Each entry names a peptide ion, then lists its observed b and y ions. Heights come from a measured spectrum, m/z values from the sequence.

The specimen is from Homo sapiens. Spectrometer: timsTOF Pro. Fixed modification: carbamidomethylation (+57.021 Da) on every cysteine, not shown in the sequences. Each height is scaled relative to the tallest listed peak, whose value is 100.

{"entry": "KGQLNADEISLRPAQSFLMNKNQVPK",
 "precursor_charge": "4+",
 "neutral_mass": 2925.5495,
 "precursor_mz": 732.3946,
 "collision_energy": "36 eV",
 "mz": [314.182,479.761,528.770,585.312,585.336,609.837,653.353,713.430,727.373,747.407,827.473,854.952,856.416,928.487,958.514,969.500,985.029,1050.549,1071.598,1100.599,1107.570,1193.631],
 "int": [100,69,80,39,71,88,69,42,71,67,43,95,61,58,26,74,81,84,29,29,55,57],
 "label": ["b(3)","y(8)^2","b(10)^2","b(11)^2","y(5)","y(10)^2","y(11)^2","y(6)","b(7)","b(14)^2","y(7)","b(16)^2","b(8)","b(17)^2","y(8)","b(9)","b(18)^2","b(19)^2","y(9)","y(19)^2","b(20)^2","y(21)^2"]}

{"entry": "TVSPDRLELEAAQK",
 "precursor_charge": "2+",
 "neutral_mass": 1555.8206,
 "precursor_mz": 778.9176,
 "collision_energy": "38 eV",
 "mz": [417.246,659.372,898.463,1011.547,1211.627,1282.664,1356.712,1410.722],
 "int": [100,80,71,65,74,26,25,68],
 "label": ["y(4)","y(6)","b(8)","b(9)","b(11)","b(12)","y(12)","b(13)"]}

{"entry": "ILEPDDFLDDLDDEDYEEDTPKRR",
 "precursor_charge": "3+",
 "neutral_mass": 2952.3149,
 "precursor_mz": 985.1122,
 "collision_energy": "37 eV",
 "mz": [356.218,657.415,772.442,834.361,948.416,1005.930,1251.033,1299.559,1364.081],
 "int": [84,92,9,75,100,41,70,100,65],
 "label": ["b(3)","y(5)","y(6)","y(13)^2","y(15)^2","y(16)^2","y(20)^2","y(21)^2","y(22)^2"]}

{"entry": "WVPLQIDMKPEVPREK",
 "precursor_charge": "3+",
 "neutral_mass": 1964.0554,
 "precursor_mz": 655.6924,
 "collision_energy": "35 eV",
 "mz": [427.740,529.309,557.308,624.350,628.378,671.363,735.393,757.420,791.935,840.461,854.473,889.995,1113.609,1582.862],
 "int": [100,63,68,88,54,39,93,77,48,48,48,52,48,58],
 "label": ["y(7)^2","y(4)","y(9)^2","b(5)","y(5)","y(11)^2","y(12)^2","y(6)","y(13)^2","y(14)^2","y(7)","y(15)^2","y(9)","y(13)"]}

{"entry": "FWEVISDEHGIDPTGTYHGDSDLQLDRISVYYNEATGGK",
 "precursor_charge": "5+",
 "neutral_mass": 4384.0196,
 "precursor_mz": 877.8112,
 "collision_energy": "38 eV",
 "mz": [334.155,362.203,433.241,463.198,562.266,562.283,675.350,676.326,729.373,907.458,1101.521,1151.053,1188.553,1301.114,1351.638,1428.643],
 "int": [63,53,38,47,22,76,40,19,100,87,33,54,50,52,55,36],
 "label": ["b(2)","y(4)","y(5)","b(3)","b(4)","y(6)","b(5)","y(7)","y(13)^2","y(16)^2","y(10)","y(21)^2","y(11)","y(23)^2","y(24)^2","b(12)"]}

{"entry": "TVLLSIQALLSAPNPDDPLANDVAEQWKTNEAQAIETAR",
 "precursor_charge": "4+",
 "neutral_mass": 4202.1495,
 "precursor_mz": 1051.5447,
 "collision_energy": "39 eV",
 "mz": [514.324,627.408,755.466,826.503,923.458,939.587,1052.671,1123.046,1203.596,1228.114,1391.668,1497.215],
 "int": [61,58,69,59,74,83,60,71,100,56,75,49],
 "label": ["b(5)","b(6)","b(7)","b(8)","y(16)^2","b(9)","b(10)","y(20)^2","y(11)","y(22)^2","y(25)^2","y(27)^2"]}

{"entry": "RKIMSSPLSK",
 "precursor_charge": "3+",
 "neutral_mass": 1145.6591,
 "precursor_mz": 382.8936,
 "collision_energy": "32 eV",
 "mz": [234.145,285.203,347.229,398.287,444.282,616.360,703.392],
 "int": [42,100,76,61,95,49,37],
 "label": ["y(2)","b(2)","y(3)","b(3)","y(4)","b(5)","b(6)"]}

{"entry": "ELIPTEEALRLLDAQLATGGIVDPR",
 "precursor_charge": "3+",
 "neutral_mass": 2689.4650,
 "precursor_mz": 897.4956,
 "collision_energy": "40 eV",
 "mz": [243.134,272.172,356.218,387.199,656.373,683.361,713.388,713.394,782.933,812.404,814.442,846.962,885.479,903.504,940.042,989.546,996.525,998.563,1119.608,1152.626,1168.134,1197.659,1265.710],
 "int": [71,77,20,77,46,69,72,52,70,69,58,53,34,100,56,93,37,58,86,77,40,11,41],
 "label": ["b(2)","y(2)","b(3)","y(3)","y(6)","b(6)","y(14)^2","y(7)","b(14)^2","b(7)","y(8)","b(15)^2","y(9)","b(16)^2","y(18)^2","b(18)^2","b(9)","y(10)","y(21)^2","b(10)","y(22)^2","y(12)","b(11)"]}

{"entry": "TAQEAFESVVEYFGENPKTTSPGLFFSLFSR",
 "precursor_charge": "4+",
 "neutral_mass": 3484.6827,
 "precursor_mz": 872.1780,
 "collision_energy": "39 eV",
 "mz": [262.151,378.706,409.219,501.230,522.303,585.819,609.336,648.299,756.404,777.341,842.956,864.373,899.978,903.472,963.442,964.499,993.010,1016.556,1062.510,1066.544,1073.578,1115.021,1148.076,1158.537,1170.631,1191.553,1212.597,1235.574,1257.663,1262.131,1292.116,1354.616,1439.185,1459.758],
 "int": [21,43,29,37,21,14,52,12,100,20,32,16,21,31,11,14,8,25,25,31,12,28,28,3,17,32,24,31,13,22,3,36,3,11],
 "label": ["y(2)","y(6)^2","y(3)","b(5)","y(4)","y(10)^2","y(5)","b(6)","y(6)","b(7)","y(15)^2","b(8)","y(16)^2","y(7)","b(9)","y(17)^2","y(18)^2","y(8)","b(10)","y(19)^2","y(9)","b(20)^2","y(20)^2","b(21)^2","y(10)","b(11)","y(21)^2","b(23)^2","y(11)","y(22)^2","b(24)^2","b(12)","b(26)^2","y(13)"]}

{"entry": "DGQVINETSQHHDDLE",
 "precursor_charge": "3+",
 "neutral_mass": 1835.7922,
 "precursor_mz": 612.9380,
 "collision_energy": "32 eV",
 "mz": [261.145,301.114,376.171,383.162,400.183,491.198,513.267,541.231,605.752,627.310,628.257,662.774,673.808,719.316,756.352,765.316,768.850,788.835,832.879,857.400,861.390,893.375,980.407,1081.454,1209.549,1210.497,1324.540,1437.624],
 "int": [12,72,10,6,30,9,1,15,20,9,17,45,11,100,8,27,68,7,12,3,11,7,34,43,5,16,10,10],
 "label": ["y(2)","b(3)","y(3)","y(6)^2","b(4)","y(4)","b(5)","y(9)^2","y(10)^2","b(6)","y(5)","y(11)^2","b(12)^2","y(12)^2","b(7)","y(6)","y(13)^2","b(14)^2","y(14)^2","b(8)","y(15)^2","y(7)","y(8)","y(9)","b(11)","y(10)","y(11)","y(12)"]}

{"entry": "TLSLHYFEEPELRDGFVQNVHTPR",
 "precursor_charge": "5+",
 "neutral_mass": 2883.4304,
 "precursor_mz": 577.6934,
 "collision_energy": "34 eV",
 "mz": [215.139,362.198,373.219,510.278,552.314,609.295,609.347,723.390,834.434,851.448,1269.633],
 "int": [57,58,30,30,32,70,100,26,6,40,36],
 "label": ["b(2)","y(6)^2","y(3)","y(4)","b(5)","b(10)^2","y(5)","y(6)","y(14)^2","y(7)","y(11)"]}